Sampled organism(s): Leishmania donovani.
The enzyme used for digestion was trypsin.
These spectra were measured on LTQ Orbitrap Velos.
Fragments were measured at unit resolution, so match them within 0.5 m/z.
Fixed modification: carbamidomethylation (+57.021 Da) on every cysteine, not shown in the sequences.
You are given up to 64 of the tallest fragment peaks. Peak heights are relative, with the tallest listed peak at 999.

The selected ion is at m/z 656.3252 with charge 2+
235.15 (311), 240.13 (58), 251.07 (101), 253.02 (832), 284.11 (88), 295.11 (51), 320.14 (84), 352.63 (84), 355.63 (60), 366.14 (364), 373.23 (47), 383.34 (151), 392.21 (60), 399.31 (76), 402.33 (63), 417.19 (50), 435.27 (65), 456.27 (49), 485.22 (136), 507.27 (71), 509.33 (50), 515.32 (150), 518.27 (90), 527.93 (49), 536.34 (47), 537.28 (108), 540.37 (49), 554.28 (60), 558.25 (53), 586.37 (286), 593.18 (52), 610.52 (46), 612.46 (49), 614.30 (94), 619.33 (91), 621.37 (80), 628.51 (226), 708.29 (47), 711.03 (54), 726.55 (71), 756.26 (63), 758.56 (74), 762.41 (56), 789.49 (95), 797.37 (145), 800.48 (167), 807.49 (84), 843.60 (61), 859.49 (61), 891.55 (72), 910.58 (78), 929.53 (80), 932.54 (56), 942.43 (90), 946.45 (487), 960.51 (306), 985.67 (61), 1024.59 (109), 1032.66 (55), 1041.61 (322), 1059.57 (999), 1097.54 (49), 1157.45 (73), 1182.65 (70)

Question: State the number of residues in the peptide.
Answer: It has 12 residues.

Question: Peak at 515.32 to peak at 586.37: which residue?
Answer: Measured gap 71.05 versus residue mass 71.04: a match to alanine (A).

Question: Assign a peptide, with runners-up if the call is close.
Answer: DHISTTAAYVPH - very high

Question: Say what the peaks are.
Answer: {"b2-H2O or y2-H2O": 235.15, "b2 or y2": 253.02, "b3": 366.14, "b4-H2O": 435.27, "y4": 515.32, "b5-H2O": 536.34, "b5-NH3": 537.28, "b5": 554.28, "y5": 586.37, "b7-H2O": 708.29, "b8": 797.37, "y8": 859.49, "a9": 932.54, "b9-H2O": 942.43, "y9": 946.45, "b9": 960.51, "b10-H2O or y10-H2O": 1041.61, "y10": 1059.57}

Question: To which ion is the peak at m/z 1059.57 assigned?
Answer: The ion y10 accounts for m/z 1059.57: the last 10 residues (ISTTAAYVPH), charge 1+.

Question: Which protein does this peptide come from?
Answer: 40S ribosomal protein S5 (CGC21_0775, A0A3S5H6J3), residues 26 to 37 (not unique: other genes encoding it, 2).

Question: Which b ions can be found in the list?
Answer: b3, b5, b8 and b9.